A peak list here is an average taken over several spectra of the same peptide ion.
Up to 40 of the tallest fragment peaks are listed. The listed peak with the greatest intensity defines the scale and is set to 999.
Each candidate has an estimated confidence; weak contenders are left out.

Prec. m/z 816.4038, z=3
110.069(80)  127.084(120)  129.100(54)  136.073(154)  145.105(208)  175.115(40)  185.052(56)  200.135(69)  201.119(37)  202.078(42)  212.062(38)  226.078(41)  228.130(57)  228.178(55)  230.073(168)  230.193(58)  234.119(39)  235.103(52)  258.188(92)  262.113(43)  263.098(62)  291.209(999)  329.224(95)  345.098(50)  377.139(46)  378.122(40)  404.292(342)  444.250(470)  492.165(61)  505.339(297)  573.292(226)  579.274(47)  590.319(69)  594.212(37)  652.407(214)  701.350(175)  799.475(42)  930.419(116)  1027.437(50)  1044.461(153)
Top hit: (itraq4)-IADEQNDNIFDDNFFTIK(itraq4)
Probability correct: 99%
Competing matches: none found
Elemental formula: C104[13C]6H163N25[15N]2O36 | Calculated mass: 2446.1896 Da | Intensity explained: 84% | Bonds covered: 12 of 17 | Order not fixed by the main ion series: N6-D7, I9-N13
Ion assignments:
145.105  whole tag
200.135  int NI-CO
202.078  int ND-CO
228.130  int NI
230.073  int ND
230.193  a1
234.119  int NF-CO
235.103  int FD-CO
258.188  b1
262.113  int NF
263.098  int FD
291.209  y1
329.224  b2
345.098  int DDN
377.139  int DNF
378.122  int FDD
404.292  y2
444.250  b3
492.165  int FDDN
505.339  y3
573.292  b4
652.407  y4
701.350  b5
799.475  y5
930.419  b7
1027.437  b8-NH3
1044.461  b8

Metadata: Origin (species): Plasmodium falciparum. Fragmentation mode: HCD.